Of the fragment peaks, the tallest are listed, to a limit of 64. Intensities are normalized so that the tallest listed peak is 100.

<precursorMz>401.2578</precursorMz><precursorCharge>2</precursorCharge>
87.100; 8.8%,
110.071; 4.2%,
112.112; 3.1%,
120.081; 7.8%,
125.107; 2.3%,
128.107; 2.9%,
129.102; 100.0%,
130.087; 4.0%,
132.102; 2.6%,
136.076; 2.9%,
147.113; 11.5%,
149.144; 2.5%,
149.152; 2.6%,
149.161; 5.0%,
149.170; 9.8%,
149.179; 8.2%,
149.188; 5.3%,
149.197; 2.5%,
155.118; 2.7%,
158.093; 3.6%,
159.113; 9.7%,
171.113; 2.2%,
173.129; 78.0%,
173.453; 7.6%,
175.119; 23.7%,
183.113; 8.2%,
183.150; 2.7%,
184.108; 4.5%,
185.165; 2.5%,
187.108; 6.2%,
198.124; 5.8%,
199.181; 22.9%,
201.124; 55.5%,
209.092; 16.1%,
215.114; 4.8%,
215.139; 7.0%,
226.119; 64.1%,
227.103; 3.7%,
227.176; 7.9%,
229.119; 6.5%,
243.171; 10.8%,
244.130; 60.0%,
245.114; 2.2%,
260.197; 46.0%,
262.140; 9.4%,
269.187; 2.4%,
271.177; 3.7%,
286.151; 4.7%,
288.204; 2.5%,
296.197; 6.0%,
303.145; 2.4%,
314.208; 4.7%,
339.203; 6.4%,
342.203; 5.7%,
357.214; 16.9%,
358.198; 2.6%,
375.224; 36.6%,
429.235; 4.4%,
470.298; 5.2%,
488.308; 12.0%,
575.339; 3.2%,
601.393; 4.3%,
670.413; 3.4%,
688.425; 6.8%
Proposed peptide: LSIIDKL
Match confidence: probable, 95%
Runners-up: none close
Precursor mass error: +0.4 ppm
Explained intensity: 39%
Bond coverage: 6 of 6
Precursor neutral mass: 800.501 Da
Residues whose order the peaks leave open: none
What each peak is: 132.102 (y_1+) | 173.129 (a_2+) | 183.113 (b_2-H2O+) | 201.124 (b_2+) | 243.171 (y_2-NH3+) | 260.197 (y_2+) | 296.197 (b_3-H2O+) | 314.208 (b_3+) | 342.203 (internal IID) | 357.214 (y_3-H2O+) | 358.198 (y_3-NH3+) | 375.224 (y_3+) | 429.235 (internal SIID) | 470.298 (y_4-H2O+) | 488.308 (y_4+) | 601.393 (y_5+) | 670.413 (b_6+) | 688.425 (y_6+)

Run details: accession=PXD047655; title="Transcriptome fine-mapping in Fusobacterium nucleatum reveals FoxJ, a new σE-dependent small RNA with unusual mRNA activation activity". The specimen is from Fusobacterium nucleatum subsp. nucleatum ATCC 23726. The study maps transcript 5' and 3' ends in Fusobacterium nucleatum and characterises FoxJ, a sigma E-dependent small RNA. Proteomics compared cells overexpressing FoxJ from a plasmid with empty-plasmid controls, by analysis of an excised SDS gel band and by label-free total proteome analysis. Sample details: strain: ATCC 23726; material: cells; genome: NZ_CP028109.1. The digest was prepared with trypsin. Spectra were recorded on Orbitrap Fusion using HCD fragmentation.